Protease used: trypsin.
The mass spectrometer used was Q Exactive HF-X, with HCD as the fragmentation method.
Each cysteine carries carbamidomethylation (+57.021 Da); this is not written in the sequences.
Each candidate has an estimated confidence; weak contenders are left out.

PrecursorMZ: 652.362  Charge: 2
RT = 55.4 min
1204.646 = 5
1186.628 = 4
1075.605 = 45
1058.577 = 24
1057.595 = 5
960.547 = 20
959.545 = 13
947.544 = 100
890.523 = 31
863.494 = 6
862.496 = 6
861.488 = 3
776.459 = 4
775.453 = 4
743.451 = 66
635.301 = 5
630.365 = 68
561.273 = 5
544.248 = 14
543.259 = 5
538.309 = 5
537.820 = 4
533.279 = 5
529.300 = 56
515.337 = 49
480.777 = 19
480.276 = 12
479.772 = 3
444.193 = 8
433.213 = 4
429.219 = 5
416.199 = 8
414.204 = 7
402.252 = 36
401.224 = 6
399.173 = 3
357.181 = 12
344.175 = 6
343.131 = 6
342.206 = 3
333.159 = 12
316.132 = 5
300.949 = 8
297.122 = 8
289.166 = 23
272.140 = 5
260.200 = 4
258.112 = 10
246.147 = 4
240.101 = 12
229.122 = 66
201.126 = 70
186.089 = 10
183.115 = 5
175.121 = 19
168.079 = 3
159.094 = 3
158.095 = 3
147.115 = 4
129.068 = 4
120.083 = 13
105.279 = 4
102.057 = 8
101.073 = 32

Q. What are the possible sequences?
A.
  VEQGFLDIINR 0.99

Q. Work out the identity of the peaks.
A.
175.121	y1
289.166	y2
402.252	y3
515.337	y4
630.365	y5
743.451	y6
890.523	y7
947.544	y8
1075.605	y9
538.309	y9^2+
1204.646	y10
229.122	b2
357.181	b3
414.204	b4
561.273	b5
158.095	y1-NH3
272.140	y2-NH3
1057.595	y9-H2O
1058.577	y9-NH3
529.300	y9-H2O^2+
1186.628	y10-H2O
543.259	b5-H2O
544.248	b5-NH3
201.126	a2
533.279	a5
186.089	internal-QG
240.101	internal-EQ-H2O
258.112	internal-EQ
333.159	internal-QGF
342.206	internal-LDI
433.213	internal-GFLD
101.073	Q immonium
102.057	E immonium
120.083	F immonium

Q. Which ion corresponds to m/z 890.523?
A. Assignment for m/z 890.523: y7, i.e. the last 7 residues (FLDIINR), charge 1+.

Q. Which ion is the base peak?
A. It is y8 at m/z 947.544: the last 8 residues (GFLDIINR), charge 1+.

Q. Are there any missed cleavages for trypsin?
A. None.

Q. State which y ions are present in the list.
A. y1, y2, y3, y4, y5, y6, y7, y8, y9 and y10.